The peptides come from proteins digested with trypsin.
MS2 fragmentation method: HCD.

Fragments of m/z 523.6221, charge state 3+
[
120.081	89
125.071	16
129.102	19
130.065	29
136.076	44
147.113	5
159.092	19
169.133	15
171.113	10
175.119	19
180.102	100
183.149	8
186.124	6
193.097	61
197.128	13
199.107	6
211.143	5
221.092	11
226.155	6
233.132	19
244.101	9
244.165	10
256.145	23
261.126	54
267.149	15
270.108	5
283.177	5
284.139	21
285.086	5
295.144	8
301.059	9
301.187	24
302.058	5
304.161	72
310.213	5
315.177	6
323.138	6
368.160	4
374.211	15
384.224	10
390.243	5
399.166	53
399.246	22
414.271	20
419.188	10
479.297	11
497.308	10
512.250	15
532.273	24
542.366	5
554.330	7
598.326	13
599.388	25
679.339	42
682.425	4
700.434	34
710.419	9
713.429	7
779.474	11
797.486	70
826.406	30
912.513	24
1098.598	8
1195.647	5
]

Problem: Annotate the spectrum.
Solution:
- y1, 147.113
- y2, 244.165
- y3, 301.187
- y4, 414.271
- y5, 542.366
- y6, 599.388
- y7, 700.434
- y8, 797.486
- y8^2, 399.246
- y9, 912.513
- y10, 1098.598
- y11, 1195.647
- y11^2, 598.326
- b2, 261.126
- b3, 374.211
- y1-18, 129.102
- y2-18, 226.155
- y3-18, 283.177
- y7-18, 682.425
- y8-18, 779.474
- y8-18^2, 390.243
- b2-64, 197.128
- b3-64, 310.213
- a2, 233.132
- int. PTGK, 384.224
- int. PWD, 399.166
- int. PTGKI, 497.308
- int. LPWD, 512.250
- int. PTGKIG, 554.330
- imm(W), 159.092

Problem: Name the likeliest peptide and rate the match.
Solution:
1. IM(ox)LPWDPTGKIGPK (prob. 99%)